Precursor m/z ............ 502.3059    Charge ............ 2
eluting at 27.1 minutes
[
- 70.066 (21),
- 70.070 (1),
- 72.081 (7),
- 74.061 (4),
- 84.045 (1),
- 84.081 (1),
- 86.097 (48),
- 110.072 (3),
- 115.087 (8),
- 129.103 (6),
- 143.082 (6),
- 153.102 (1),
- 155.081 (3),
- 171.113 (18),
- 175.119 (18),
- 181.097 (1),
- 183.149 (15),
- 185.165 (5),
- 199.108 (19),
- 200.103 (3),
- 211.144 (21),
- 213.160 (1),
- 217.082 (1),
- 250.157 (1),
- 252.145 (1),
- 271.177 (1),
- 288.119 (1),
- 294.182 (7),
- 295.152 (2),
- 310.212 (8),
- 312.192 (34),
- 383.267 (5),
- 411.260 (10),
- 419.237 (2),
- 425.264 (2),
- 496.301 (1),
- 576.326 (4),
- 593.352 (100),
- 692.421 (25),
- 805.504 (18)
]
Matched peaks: y1 at 175.119, y3 at 425.264, y4 at 496.301, y5 at 593.352, y7 at 805.504, b2 at 199.108, b3 at 312.192, b4 at 411.260, y2-NH3 at 295.152, y5-NH3 at 576.326, b2-H2O at 181.097, b3-H2O at 294.182, a1 at 74.061, a2 at 171.113, a4 at 383.267, internal PI-CO at 183.149, internal IV-CO at 185.165, internal PI at 211.144, internal IV at 213.160, internal PIV at 310.212, P immonium at 70.066, V immonium at 72.081, L/I immonium at 86.097, H immonium at 110.072
Plausible peptides:
* TPIVPAIHR, 99%
PTMs: none
Theoretical neutral mass: 1002.5974 Da
Matched intensity: 85%
Measured neutral mass: 1002.597 Da

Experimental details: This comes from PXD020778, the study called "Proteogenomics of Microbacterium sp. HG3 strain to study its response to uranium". The specimen is from Microbacterium sp. The sample: strain: HG3. Digestion enzyme: trypsin. Recorded on Q Exactive HF.